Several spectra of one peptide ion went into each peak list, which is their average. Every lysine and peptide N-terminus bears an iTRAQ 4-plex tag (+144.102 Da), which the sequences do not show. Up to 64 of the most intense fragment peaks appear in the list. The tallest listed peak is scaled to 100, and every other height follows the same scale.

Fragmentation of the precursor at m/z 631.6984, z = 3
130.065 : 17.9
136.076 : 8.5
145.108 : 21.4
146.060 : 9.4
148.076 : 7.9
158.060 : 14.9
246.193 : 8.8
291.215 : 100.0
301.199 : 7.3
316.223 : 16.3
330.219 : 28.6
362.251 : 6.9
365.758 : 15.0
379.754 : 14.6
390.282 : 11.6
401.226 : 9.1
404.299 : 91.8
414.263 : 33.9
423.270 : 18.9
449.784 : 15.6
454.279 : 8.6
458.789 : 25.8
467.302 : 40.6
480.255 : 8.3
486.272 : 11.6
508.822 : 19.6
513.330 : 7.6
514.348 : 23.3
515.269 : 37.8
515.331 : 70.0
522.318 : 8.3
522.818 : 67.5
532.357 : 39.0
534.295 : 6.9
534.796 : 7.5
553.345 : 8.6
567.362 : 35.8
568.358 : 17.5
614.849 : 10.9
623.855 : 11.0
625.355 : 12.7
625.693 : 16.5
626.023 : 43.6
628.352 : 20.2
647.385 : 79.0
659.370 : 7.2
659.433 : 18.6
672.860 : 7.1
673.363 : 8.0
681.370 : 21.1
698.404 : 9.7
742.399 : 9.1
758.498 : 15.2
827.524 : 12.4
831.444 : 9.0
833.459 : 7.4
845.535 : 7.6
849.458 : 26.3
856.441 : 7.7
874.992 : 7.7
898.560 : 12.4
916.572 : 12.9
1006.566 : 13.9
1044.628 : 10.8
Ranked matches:
1) IKEVSAQW[+15.9949]DQLK | confident, 99%
PTMs: oxidation on W8 | Formula: C77[13C]9H141N20[15N]3O24 | Calculated mass: 1892.0733 Da | Bond coverage: 9 of 11 | Residues whose order the peaks leave open: I1-E3
What each peak is:
130.065 : 17.9 = ?
136.076 : 8.5 = ?
145.108 : 21.4 = whole tag
146.060 : 9.4 = ?
148.076 : 7.9 = ?
158.060 : 14.9 = ?
246.193 : 8.8 = ?
291.215 : 100.0 = y1
301.199 : 7.3 = ?
316.223 : 16.3 = ?
330.219 : 28.6 = b3 2+
362.251 : 6.9 = ?
365.758 : 15.0 = ?
379.754 : 14.6 = b4 2+
390.282 : 11.6 = ?
401.226 : 9.1 = ?
404.299 : 91.8 = y2
414.263 : 33.9 = b5-H2O 2+
423.270 : 18.9 = b5 2+
449.784 : 15.6 = b6-H2O 2+
454.279 : 8.6 = ?
458.789 : 25.8 = b6 2+
467.302 : 40.6 = ?
480.255 : 8.3 = y6-H2O 2+
486.272 : 11.6 = ?
508.822 : 19.6 = ?
513.330 : 7.6 = ?
514.348 : 23.3 = y3-H2O
515.269 : 37.8 = ?
515.331 : 70.0 = y3-NH3
522.318 : 8.3 = ?
522.818 : 67.5 = b7 2+
532.357 : 39.0 = y3
534.295 : 6.9 = ?
534.796 : 7.5 = ?
553.345 : 8.6 = ?
567.362 : 35.8 = ?
568.358 : 17.5 = ?
614.849 : 10.9 = b8-H2O 2+
623.855 : 11.0 = b8 2+
625.355 : 12.7 = ?
625.693 : 16.5 = precursor-H2O 3+
626.023 : 43.6 = precursor-NH3 3+
628.352 : 20.2 = ?
647.385 : 79.0 = y4
659.370 : 7.2 = ?
659.433 : 18.6 = b3
672.860 : 7.1 = b9-NH3 2+
673.363 : 8.0 = b9-NH3 2+ isotope
681.370 : 21.1 = b9 2+
698.404 : 9.7 = ?
742.399 : 9.1 = ?
758.498 : 15.2 = b4
827.524 : 12.4 = b5-H2O
831.444 : 9.0 = y5-H2O
833.459 : 7.4 = ?
845.535 : 7.6 = b5
849.458 : 26.3 = y5
856.441 : 7.7 = ?
874.992 : 7.7 = ?
898.560 : 12.4 = b6-H2O
916.572 : 12.9 = b6
1006.566 : 13.9 = ?
1044.628 : 10.8 = b7

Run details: Sample origin: Plasmodium falciparum. MS2 fragmentation method: HCD.